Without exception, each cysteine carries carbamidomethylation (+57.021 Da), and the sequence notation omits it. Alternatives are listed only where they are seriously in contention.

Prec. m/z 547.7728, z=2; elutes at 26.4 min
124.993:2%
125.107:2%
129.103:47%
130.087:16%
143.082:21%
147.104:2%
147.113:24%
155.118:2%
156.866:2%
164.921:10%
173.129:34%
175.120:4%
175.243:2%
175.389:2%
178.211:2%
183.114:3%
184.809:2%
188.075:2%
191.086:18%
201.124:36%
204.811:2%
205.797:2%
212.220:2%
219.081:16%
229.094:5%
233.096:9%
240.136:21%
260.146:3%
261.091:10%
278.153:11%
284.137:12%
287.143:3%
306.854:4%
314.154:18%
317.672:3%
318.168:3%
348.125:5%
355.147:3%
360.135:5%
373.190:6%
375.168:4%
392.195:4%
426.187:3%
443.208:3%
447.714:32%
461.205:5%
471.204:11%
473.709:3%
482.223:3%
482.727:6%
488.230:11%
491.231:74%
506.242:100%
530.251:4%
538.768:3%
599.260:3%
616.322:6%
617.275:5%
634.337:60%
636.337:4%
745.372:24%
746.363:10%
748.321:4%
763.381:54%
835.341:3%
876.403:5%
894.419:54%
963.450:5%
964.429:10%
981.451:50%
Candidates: {"ISMQ[+0.9840]KGGNMK": "almost certain"}
Mods: deamidation on Q4
Formula: C44H79N13O15S2
Calculated mass: 1093.5260 Da
Intensity explained: 77%
Bond coverage: 8 of 9
From protein: Creatine kinase B-type (CKB, P12277)
Position in protein: 238-247
Stretches of unproven order: none
Peak annotations: 129.10 y1-H2O | 130.09 y1-NH3 | 147.11 y1 | 173.13 a2 | 183.11 b2-H2O | 191.09 internal SM-CO | 201.12 b2 | 219.08 internal SM | 229.09 internal GGN | 233.10 internal MQ[+0.9840]-CO | 260.15 y2-H2O | 261.09 internal MQ[+0.9840] | 278.15 y2 | 314.15 b3-H2O | 317.67 y6^2+ | 348.13 internal SMQ[+0.9840] | 360.14 internal GGNM | 375.17 y3-NH3 | 392.20 y3 | 447.71 y8^2+ | 461.21 b4 | 482.22 y9-H2O^2+ | 491.23 y9^2+ | 506.24 y5 | 538.77 precursor-H2O^2+ | 634.34 y6 | 763.38 y7 | 894.42 y8 | 963.45 y9-H2O | 964.43 y9-NH3 | 981.45 y9

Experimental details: Organism: Homo sapiens. Fragment ions were generated by HCD.